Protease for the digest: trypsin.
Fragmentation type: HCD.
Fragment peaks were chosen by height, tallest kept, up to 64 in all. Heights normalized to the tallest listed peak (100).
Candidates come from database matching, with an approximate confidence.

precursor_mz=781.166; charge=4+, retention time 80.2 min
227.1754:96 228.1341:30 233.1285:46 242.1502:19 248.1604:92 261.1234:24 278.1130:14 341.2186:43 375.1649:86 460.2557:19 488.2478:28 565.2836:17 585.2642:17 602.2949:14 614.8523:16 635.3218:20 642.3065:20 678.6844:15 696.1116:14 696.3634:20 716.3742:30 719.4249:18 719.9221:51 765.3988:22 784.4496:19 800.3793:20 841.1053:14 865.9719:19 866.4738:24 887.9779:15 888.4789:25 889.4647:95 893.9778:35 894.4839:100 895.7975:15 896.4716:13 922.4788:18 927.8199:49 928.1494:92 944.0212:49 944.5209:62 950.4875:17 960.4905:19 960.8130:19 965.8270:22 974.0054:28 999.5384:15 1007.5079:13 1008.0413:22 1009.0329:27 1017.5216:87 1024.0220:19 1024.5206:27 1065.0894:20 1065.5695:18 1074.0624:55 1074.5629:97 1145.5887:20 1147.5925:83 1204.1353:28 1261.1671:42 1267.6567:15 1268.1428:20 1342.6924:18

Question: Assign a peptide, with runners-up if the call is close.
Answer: ILNPYNLFLSGDSLRC[+57.0215]LQKPNLTTDTK, probability 99%

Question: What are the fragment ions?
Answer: 248.1604 [y2], 565.2836 [y5], 889.4647 [y8], 887.9779 [y15(2+)], 974.0054 [y17(2+)], 1017.5216 [y18(2+)], 678.6844 [y18(3+)], 1074.0624 [y19(2+)], 716.3742 [y19(3+)], 1147.5925 [y20(2+)], 765.3988 [y20(3+)], 1204.1353 [y21(2+)], 1261.1671 [y22(2+)], 841.1053 [y22(3+)], 1342.6924 [y23(2+)], 927.8199 [y24(3+)], 696.1116 [y24(4+)], 965.8270 [y25(3+)], 227.1754 [b2], 341.2186 [b3], 999.5384 [y9-H2O], 375.1649 [NPY internal], 488.2478 [LNPY internal], 635.3218 [PYNLF internal], 642.3065 [PNLTTD internal], 696.3634 [y24(4+)+i], 888.4789 [y15(2+)+i], 928.1494 [y24(3+)+i], 1074.5629 [y19(2+)+i]